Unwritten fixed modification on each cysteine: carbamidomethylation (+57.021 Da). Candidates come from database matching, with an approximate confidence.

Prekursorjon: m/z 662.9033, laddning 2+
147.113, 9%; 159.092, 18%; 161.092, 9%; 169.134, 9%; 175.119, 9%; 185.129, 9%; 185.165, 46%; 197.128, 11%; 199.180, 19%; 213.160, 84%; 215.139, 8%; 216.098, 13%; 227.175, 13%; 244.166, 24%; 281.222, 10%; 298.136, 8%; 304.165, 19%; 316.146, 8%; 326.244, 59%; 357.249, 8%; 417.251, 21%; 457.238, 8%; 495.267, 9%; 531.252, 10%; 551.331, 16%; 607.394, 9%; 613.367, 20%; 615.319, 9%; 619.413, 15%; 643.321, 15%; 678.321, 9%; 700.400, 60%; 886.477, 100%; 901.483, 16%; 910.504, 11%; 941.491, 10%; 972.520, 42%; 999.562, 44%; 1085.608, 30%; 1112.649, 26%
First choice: VLLLWSGAQLPK
Est. probability: 99%
Modified residues: none | Calculated monoisotopic mass: 1323.7915 Da | Mass error: +0.4 ppm | Matched intensity: 63% | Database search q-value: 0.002 | Taxon: Nematostella vectensis | Specificity: one end was not made by the enzyme | Order taken from the database: V1-L2, G7-Q9
Identified fragments: y1 (147.113); immonium W (159.092); a2 (185.165); internal LL-CO (199.180); b2 (213.160); internal SGA (216.098); internal LL (227.175); y2 (244.166); b3 (326.244); y3 (357.249); b5-H2O (607.394); y6 (613.367); y7 (700.400); y8 (886.477); y9 (999.562); y10 (1112.649)

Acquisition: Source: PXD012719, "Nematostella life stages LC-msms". The specimen is from Nematostella vectensis. Cleaved with trypsin. Measurements were performed with Q Exactive as the instrument. Fragment peaks have been charge-reduced to 1+ wherever their charge could be determined.